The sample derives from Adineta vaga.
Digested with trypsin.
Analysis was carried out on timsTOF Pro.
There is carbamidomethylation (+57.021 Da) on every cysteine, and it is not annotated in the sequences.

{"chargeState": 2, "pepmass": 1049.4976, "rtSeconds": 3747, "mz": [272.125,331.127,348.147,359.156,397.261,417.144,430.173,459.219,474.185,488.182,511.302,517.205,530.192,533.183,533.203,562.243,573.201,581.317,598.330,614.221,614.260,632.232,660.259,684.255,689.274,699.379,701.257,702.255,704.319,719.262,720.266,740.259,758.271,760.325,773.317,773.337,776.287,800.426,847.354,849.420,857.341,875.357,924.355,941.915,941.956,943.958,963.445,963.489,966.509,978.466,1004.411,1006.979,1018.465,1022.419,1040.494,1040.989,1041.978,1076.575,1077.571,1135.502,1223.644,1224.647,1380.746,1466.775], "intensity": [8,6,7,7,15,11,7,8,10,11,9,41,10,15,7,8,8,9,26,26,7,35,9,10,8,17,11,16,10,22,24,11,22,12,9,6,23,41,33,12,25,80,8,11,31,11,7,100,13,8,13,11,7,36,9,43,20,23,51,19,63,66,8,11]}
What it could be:
  SGAWDDSGVFIYTTSNHIK 0.99
Modifications: none
Molecular formula: C94H136N24O31
Intensity explained: 69%
Backbone bonds with an ion: 13 of 18
Observed mass: 2096.981 Da
Assignments: 359.156 -> internal DSGV, 397.261 -> y3, 417.144 -> internal WDD, 430.173 -> internal GAWD, 488.182 -> internal AWDD, 511.302 -> y4, 517.205 -> b5, 598.330 -> y5, 614.221 -> b6-H2O, 632.232 -> b6, 699.379 -> y6, 701.257 -> b7-H2O, 719.262 -> b7, 758.271 -> b8-H2O, 776.287 -> b8, 800.426 -> y7, 847.354 -> a9, 857.341 -> b9-H2O, 875.357 -> b9, 941.956 -> y16++, 963.489 -> y8, 1004.411 -> b10-H2O, 1022.419 -> b10, 1040.494 -> p-H2O++, 1040.989 -> p-NH3++, 1076.575 -> y9, 1135.502 -> b11, 1223.644 -> y10, 1224.647 -> y10 isotope, 1466.775 -> y13